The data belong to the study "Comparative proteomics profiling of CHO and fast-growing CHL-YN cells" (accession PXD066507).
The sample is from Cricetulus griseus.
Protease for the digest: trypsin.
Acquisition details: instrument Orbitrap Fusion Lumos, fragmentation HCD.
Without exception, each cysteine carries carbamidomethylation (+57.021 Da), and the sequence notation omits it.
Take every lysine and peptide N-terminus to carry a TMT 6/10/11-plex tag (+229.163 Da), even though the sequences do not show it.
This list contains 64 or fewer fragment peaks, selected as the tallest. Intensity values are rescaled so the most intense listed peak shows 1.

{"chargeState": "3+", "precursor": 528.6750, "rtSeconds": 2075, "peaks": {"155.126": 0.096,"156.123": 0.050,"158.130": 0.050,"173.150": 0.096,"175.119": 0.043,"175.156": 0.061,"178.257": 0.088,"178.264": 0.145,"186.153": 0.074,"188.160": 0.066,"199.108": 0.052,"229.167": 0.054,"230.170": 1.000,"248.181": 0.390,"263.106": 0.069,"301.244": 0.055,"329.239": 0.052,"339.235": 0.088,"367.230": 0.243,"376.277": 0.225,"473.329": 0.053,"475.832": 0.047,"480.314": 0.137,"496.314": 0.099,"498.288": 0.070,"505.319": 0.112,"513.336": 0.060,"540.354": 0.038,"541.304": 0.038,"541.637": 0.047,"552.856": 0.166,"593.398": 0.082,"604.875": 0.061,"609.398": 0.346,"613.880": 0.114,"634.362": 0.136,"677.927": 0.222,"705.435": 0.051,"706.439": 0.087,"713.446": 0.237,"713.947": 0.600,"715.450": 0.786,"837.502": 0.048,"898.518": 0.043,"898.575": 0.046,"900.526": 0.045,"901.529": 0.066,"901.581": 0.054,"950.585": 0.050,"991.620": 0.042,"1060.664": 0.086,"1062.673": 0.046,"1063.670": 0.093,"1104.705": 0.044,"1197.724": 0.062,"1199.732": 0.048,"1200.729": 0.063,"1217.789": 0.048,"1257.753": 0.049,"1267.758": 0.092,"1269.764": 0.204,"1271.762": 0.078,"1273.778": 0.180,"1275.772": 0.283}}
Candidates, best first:
1. HLLKEEK (prob. 98%)
Theoretical neutral mass: 1583.0015 Da; Precursor mass error: +1.0 ppm; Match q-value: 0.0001
Peak annotations:
230.170	intact tag
339.235	a1
367.230	b1
376.277	y1
475.832	b4(2+)
480.314	b2
496.314	y4(2+)
505.319	y2
540.354	b5(2+)
552.856	y5(2+)
593.398	b3
604.875	b6(2+)
609.398	y6(2+)
634.362	y3
991.620	y4
1062.673	b5-NH3
1104.705	y5
1217.789	y6